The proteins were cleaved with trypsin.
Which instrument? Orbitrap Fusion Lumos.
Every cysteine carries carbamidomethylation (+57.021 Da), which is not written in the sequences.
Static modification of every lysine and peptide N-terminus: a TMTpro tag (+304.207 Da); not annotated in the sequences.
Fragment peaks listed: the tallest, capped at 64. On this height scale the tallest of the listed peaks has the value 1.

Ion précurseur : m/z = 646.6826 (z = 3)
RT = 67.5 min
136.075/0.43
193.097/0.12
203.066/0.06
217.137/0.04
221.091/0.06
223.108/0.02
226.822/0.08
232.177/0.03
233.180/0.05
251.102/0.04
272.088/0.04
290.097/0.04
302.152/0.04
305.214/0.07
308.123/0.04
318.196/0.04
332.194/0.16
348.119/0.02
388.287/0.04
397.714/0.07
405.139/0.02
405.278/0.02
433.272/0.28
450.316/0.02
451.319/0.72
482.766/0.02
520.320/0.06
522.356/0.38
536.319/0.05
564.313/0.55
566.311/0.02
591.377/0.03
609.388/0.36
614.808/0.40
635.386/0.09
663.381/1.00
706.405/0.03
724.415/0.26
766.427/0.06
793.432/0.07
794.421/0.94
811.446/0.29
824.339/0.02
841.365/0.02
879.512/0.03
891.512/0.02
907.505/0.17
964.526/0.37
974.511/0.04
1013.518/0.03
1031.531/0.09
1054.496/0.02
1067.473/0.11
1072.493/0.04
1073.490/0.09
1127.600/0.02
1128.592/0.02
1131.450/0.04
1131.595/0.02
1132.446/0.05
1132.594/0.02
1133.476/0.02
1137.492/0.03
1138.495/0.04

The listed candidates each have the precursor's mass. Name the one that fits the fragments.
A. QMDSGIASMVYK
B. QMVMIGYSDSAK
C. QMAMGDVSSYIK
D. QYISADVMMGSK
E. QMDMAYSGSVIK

B, QMVMIGYSDSAK. Matched b and y ion counts: 3 for A, 13 for B, 3 for C, 2 for D and 3 for E.

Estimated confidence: near certain
Ions assigned: 451.319 y1+, 522.356 y2+, 609.388 y3+, 724.415 y4+, 811.446 y5+, 974.511 y6+, 1031.531 y7+, 433.272 b1+, 564.313 b2+, 663.381 b3+, 794.421 b4+, 907.505 b5+, 964.526 b6+, 591.377 y3-H2O+, 706.405 y4-H2O+, 793.432 y5-H2O+, 397.714 y5-NH3++, 1013.518 y7-H2O+, 405.278 a1+, 536.319 a2+, 635.386 a3+, 766.427 a4+, 879.512 a5+, 193.097 int GY-CO, 203.066 int SD, 221.091 int GY, 223.108 int YS-CO, 251.102 int YS, 272.088 int SDS-H2O, 290.097 int SDS, 302.152 int MIG, 308.123 int GYS, 136.075 imm(Y), 305.214 cleaved tag